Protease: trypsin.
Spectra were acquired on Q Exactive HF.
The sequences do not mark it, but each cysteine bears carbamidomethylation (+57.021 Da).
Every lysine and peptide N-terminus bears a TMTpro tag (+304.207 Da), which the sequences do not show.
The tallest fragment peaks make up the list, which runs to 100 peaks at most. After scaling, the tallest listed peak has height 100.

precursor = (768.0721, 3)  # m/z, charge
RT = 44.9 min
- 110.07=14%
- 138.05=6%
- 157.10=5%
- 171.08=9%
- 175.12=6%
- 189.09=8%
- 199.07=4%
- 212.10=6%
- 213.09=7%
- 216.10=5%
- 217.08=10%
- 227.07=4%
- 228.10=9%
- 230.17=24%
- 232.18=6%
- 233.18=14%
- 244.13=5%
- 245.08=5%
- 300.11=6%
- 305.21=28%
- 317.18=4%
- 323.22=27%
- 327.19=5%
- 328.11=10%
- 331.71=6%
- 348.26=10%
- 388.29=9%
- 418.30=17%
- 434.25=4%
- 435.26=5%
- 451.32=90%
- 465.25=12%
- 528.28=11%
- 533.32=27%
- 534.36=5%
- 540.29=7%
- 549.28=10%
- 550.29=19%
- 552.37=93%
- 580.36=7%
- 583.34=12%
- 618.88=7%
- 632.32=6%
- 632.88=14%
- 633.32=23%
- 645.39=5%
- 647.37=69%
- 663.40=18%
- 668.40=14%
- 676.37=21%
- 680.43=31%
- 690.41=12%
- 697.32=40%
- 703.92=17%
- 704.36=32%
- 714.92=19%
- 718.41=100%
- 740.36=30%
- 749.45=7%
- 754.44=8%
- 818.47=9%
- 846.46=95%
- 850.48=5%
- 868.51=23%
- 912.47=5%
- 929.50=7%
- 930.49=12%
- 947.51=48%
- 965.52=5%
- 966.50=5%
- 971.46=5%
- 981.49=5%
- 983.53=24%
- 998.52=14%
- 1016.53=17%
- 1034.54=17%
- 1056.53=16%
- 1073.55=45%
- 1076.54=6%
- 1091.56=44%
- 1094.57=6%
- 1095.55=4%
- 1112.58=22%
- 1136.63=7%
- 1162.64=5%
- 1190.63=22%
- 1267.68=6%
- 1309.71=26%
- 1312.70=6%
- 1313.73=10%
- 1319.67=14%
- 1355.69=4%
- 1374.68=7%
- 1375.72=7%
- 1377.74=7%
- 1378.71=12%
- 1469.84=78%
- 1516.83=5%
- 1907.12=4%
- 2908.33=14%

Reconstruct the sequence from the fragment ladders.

The precursor ion at m/z 768.0721 carries charge 3+, so its neutral mass is 2301.194 Da.

Reading the y ions from the C-terminus, with water plus a proton (19.018) as the start:
y1 451.32: +432.30 = K(+304.21)
y2 552.37: +101.05 = T
y3 680.43: +128.06 = Q
y5 868.51: +188.08 = possibly G + M, or S + T
y6 983.53: +115.02 = D
y7 1112.58: +129.05 = E
y? 1355.69: +243.11 = possibly G + W
What remains between the final y ion and the whole peptide (MH+)? 946.51 = a gap of unknown composition

b ions, from the N-terminus, starting at a proton (1.007):
b1 418.30: +417.29 = L/I with the terminal +304.21
b2 533.32: +115.02 = D
b3 647.37: +114.05 = N
b4 718.41: +71.04 = A
b5 846.46: +128.05 = Q
b6 947.51: +101.05 = T
b7 1034.54: +87.03 = S
b8 1091.56: +57.02 = G
b9 1190.63: +99.07 = V
b10 1319.67: +129.04 = E

That gives LDNAQTSGVED(188.08 Da)QTK; these steps do not settle the rest. L = Leu or Ile.

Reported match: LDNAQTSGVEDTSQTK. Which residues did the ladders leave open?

- TS: calculated 188.080, observed 188.08
Whole peptide: calculated 2301.195 Da, measured 2301.194.

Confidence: 0.99
Peaks accounted for: 451.32 = y1, 552.37 = y2, 680.43 = y3, 868.51 = y5, 983.53 = y6, 1112.58 = y7, 1355.69 = y10, 418.30 = b1, 533.32 = b2, 647.37 = b3, 718.41 = b4, 846.46 = b5, 947.51 = b6, 1034.54 = b7, 1091.56 = b8, 1190.63 = b9, 1319.67 = b10, 534.36 = y2-H2O, 663.40 = y3-NH3, 331.71 = y3-H2O++, 749.45 = y4-H2O, 965.52 = y6-H2O, 966.50 = y6-NH3, 1094.57 = y7-H2O, 1095.55 = y7-NH3, 929.50 = b6-H2O, 930.49 = b6-NH3, 1016.53 = b7-H2O, 1073.55 = b8-H2O, 690.41 = a4, 818.47 = a5, 1162.64 = a9, 157.10 = internal GV, 171.08 = internal TS-H2O, 189.09 = internal TS, 199.07 = internal DT-H2O, 216.10 = internal SQ, 217.08 = internal DT, 227.07 = internal ED-H2O, 244.13 = internal SGV, 245.08 = internal ED, 305.21 = cleaved tag